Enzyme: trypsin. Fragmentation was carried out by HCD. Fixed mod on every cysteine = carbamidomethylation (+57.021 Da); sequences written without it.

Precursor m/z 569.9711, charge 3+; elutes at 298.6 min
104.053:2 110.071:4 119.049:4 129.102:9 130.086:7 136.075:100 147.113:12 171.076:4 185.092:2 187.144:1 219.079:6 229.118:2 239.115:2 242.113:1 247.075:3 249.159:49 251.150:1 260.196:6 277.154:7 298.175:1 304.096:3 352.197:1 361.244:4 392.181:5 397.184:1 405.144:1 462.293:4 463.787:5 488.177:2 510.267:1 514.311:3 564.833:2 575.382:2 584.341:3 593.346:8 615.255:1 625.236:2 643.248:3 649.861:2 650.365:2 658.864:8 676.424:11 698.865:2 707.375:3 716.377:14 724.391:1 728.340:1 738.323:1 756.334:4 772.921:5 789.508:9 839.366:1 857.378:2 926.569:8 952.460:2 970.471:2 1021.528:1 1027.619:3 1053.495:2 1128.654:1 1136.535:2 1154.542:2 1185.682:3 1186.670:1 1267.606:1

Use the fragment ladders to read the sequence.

The neutral mass of the precursor (m/z 569.9711, 3+) is 1706.891 Da.

y series from the C-terminal end, starting value H2O + H+ (19.018):
y1 147.113: +128.095 = K
y2 260.196: +113.083 = L/I
y3 361.244: +101.048 = T
y4 462.293: +101.049 = T
y5 575.382: +113.089 = L/I
y6 676.424: +101.042 = T
y7 789.508: +113.084 = L/I
y8 926.569: +137.061 = H
y9 1027.619: +101.050 = T
y10 1128.654: +101.035 = T
y11 1185.682: +57.028 = G
MH+ exceeds the last y ion by 522.22, corresponding to unidentified residues

b ladder (N-terminus first), start = proton (1.007):
b2 277.154: +276.147 = tentatively L/I + Y, order unknown
b3 392.181: +115.027 = D

b 392.181 plus y 1185.682 differs from the neutral mass plus two protons by 131.04 = M

From these steps alone: <gap 276.147>DMGTTHLTLTTLK. Mass does not tell L from I, so L stands for either.

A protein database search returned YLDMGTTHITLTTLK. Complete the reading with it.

276.147 Da is YL, whose residues add up to 276.147.
The peptide's calculated mass is 1706.891 Da.

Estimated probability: 99%
Peak assignments:
- 147.11: y1
- 260.20: y2
- 361.24: y3
- 462.29: y4
- 575.38: y5
- 676.42: y6
- 789.51: y7
- 926.57: y8
- 463.79: y8^2
- 1027.62: y9
- 514.31: y9^2
- 1128.65: y10
- 564.83: y10^2
- 1185.68: y11
- 593.35: y11^2
- 658.86: y12^2
- 716.38: y13^2
- 772.92: y14^2
- 277.15: b2
- 392.18: b3
- 129.10: y1-H2O
- 130.09: y1-NH3
- 584.34: y11-H2O^2
- 649.86: y12-H2O^2
- 707.38: y13-H2O^2
- 249.16: a2
- 219.08: int. DM-CO
- 229.12: int. LD
- 239.12: int. TH
- 247.08: int. DM
- 251.15: int. HI
- 304.10: int. DMG
- 352.20: int. THI
- 397.18: int. GTTH
- 405.14: int. DMGT
- 104.05: M immonium
- 110.07: H immonium
- 136.08: Y immonium
- 650.37: y12-H2O^2 M+1